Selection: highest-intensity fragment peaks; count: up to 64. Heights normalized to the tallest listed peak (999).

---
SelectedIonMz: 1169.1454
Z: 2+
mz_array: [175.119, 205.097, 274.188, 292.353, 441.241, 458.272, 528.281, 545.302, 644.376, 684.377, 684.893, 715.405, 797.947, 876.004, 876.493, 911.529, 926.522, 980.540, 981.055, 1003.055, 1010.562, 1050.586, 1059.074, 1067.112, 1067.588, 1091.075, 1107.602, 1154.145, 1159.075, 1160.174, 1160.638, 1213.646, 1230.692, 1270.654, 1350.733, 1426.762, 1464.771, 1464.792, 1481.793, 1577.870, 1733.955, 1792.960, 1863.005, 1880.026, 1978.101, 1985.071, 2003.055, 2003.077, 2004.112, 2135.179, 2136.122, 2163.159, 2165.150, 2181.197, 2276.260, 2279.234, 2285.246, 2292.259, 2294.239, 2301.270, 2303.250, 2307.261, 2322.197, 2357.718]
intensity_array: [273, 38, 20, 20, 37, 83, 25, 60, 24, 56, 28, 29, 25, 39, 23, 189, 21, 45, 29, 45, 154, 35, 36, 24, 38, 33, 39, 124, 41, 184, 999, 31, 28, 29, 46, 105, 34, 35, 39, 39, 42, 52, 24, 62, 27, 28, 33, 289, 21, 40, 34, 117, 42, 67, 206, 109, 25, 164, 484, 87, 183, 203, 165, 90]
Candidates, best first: {"GFLPATGVLNHYRPVAVSPSVR": "near certain"}
Elemental formula: C107H169N31O28 | Monoisotopic mass: 2336.2753 Da | Error: +0.4 ppm | Matched intensity: 55% | Neutral mass: 2336.276 Da
Annotation: 175.119 y1+ | 205.097 b2+ | 274.188 y2+ | 441.241 y4-NH3+ | 458.272 y4+ | 528.281 y5-NH3+ | 545.302 y5+ | 644.376 y6+ | 684.377 y12++ | 715.405 y7+ | 797.947 y14++ | 876.004 y16++ | 911.529 y9+ | 926.522 y17++ | 980.540 b19-NH3++ | 1010.562 y19++ | 1050.586 y10-NH3+ | 1067.112 y20++ | 1107.602 b11+ | 1160.638 prec-NH3++ | 1213.646 y11-NH3+ | 1230.692 y11+ | 1270.654 b12+ | 1350.733 y12-NH3+ | 1426.762 b13+ | 1464.771 y13-NH3+ | 1481.793 y13+ | 1577.870 y14-NH3+ | 1733.955 y16-NH3+ | 1792.960 b17+ | 1863.005 b18-NH3+ | 1880.026 b18+ | 2003.077 y19-NH3+ | 2135.179 a21+ | 2163.159 b21+

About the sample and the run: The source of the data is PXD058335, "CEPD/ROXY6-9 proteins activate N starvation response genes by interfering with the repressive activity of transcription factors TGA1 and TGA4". Sampled organism(s): Arabidopsis thaliana. Proximity labeling (TurboID) was used to identify proteins near the glutaredoxin-like protein ROXY9/CEPD in Arabidopsis roots, to understand how CEPDs activate nitrogen starvation response genes through TGA1/TGA4 transcription factors. Roots from UBQ10:HA2-TurboID-ROXY9 lines (cepd quadruple mutant background) and a UBQ10:HA2-TurboID control line, grown under full-nutrition or full-to-low nitrogen transfer regimes, were biotin-labeled in 4 independent experiments. Roots labeled with 150 µM biotin for 1 h; streptavidin bead enrichment of biotinylated proteins, SDS-PAGE in-gel trypsin digest, C18 StageTip cleanup; nanoLC-MS/MS on Q Exactive HF, DDA top10 HCD. Sample details: strain: Col-0; material: root; treatment: biotin 150 µM, 1 h; extract: streptavidin pull-down of biotinylated proteins. The enzyme used for digestion was trypsin. Spectra were acquired on Q Exactive HF. Processing: isotope clusters collapsed and converted to charge 1; other peaks left as measured.